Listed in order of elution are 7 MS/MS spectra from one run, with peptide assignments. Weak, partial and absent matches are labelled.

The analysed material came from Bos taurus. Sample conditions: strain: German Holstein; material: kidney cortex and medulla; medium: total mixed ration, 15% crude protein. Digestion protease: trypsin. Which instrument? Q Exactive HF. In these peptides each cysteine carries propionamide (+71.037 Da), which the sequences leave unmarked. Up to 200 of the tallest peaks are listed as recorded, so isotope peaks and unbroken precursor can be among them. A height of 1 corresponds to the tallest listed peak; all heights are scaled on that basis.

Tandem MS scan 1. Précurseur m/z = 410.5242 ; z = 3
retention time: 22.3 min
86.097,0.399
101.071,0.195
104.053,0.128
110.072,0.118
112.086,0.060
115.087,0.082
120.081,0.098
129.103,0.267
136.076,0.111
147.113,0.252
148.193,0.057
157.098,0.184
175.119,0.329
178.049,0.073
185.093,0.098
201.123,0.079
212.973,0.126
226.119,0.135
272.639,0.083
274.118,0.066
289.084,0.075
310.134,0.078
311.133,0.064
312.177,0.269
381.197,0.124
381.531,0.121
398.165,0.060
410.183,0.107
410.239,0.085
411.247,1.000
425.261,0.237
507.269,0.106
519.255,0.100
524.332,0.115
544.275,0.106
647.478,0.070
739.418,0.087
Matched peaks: y1 +R 175.119, y2 +H 312.177, y3 +L 425.261, a1 101.071, imm L/I 86.097, imm M 104.053, imm H 110.072, imm R-NH3 112.086
Peptide matches:
  QAAEM[Oxidation]EELHR, probability 0.35

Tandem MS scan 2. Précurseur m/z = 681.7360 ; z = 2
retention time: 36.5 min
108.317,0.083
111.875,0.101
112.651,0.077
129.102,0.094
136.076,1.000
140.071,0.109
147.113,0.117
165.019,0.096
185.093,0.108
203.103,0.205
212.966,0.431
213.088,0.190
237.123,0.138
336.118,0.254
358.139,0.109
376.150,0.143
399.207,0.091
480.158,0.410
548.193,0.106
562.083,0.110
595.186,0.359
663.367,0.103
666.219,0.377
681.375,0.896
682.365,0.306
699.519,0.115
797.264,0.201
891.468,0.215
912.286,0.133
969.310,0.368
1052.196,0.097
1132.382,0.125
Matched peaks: -
Peptide matches: unassigned

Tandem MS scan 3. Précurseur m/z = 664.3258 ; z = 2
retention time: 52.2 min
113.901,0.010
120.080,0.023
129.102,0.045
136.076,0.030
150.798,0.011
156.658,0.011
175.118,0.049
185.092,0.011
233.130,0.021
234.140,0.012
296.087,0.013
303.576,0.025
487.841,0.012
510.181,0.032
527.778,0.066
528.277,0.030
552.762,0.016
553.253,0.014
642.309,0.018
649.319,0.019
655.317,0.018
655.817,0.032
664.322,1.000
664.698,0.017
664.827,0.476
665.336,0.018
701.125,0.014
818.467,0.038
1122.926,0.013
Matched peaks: -
Peptide matches: none found

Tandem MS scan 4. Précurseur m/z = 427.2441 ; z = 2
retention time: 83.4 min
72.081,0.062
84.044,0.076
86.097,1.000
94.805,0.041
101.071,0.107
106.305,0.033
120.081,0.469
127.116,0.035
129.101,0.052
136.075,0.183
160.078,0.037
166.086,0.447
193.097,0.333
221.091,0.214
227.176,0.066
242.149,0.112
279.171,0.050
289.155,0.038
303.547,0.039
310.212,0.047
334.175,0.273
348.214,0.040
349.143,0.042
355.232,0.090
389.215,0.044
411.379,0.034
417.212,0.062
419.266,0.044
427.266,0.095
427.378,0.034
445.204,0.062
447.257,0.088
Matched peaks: -
Peptide matches: no peptide assigned

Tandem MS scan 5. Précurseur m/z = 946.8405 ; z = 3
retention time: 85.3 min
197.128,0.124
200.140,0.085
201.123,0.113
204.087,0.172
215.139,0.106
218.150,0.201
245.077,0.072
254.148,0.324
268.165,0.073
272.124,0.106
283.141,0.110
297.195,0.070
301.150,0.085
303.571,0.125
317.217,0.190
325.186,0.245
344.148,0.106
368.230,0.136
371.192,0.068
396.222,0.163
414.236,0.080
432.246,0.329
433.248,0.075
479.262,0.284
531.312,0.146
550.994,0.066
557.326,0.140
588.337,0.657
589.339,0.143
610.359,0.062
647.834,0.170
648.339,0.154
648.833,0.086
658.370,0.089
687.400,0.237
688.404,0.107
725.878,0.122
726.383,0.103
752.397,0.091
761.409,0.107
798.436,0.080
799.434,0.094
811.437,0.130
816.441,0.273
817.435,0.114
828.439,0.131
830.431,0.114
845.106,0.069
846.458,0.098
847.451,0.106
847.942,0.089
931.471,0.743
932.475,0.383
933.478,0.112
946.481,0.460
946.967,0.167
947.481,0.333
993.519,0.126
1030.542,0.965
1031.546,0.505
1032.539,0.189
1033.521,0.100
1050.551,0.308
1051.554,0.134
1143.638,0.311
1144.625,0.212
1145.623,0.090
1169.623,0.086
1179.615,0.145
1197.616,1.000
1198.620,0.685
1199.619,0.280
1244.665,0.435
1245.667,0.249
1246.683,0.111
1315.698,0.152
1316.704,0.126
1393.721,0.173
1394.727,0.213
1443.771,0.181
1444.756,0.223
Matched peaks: -
Peptide matches: not identified
Part of the spectrum fits: KLDSLTTSFGFPVGAATLVDEVGVDVAK, 3+, precursor 946.17. Ions: y2 218.150, y3 317.217, y4 432.246, y5 531.312, b5 557.326, y6 588.337, y7 687.400, y8 816.441, b8 846.458, y9 931.471, b9 993.519, y10 1030.542, b10 1050.551, b11 1197.616, y12 1244.665, y15 1443.771

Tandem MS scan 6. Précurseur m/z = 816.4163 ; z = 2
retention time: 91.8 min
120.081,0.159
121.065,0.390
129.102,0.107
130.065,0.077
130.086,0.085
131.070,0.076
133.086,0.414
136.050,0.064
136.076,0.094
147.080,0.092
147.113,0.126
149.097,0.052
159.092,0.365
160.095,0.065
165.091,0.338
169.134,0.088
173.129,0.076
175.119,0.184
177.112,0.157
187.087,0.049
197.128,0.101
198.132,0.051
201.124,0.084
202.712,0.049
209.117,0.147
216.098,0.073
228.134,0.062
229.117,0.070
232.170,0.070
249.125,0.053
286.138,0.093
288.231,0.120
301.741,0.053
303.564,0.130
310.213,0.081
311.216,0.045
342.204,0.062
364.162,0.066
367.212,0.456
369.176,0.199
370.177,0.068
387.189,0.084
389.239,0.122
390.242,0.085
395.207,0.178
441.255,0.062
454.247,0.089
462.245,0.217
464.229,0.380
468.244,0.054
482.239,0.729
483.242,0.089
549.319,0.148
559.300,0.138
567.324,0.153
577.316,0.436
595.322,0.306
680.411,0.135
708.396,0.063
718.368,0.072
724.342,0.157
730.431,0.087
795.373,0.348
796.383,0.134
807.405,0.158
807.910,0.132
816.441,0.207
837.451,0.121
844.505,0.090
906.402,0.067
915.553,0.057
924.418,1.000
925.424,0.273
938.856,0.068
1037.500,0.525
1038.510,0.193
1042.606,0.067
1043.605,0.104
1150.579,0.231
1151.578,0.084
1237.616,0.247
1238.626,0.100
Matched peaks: -
Peptide matches: none found

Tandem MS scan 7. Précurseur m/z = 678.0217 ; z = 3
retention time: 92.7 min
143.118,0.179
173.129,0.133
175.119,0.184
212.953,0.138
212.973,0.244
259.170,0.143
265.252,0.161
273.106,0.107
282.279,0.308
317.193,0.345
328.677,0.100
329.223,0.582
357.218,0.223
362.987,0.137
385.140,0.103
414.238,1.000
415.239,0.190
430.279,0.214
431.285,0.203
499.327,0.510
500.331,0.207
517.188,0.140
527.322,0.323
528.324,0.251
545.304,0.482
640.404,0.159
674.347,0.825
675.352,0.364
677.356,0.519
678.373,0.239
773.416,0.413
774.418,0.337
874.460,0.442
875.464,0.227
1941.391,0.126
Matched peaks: -
Peptide matches: no reliable match